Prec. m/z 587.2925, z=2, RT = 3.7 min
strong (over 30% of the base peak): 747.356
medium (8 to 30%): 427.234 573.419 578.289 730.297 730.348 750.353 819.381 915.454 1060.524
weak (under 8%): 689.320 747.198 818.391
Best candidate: (ac)-ANKAPSQMER
Reliability: strong
Modified residues: acetylation on the N-terminus
Chemical formula: C47H80N16O17S
Calculated mass: 1172.5608 Da
Bond coverage: 3 of 9
Labelled peaks:
b4: 427.234
parent-H2O^2+: 578.289
y6: 747.356
y7: 818.391
y9: 1060.524

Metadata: The protein sample was treated with trypsin for digestion.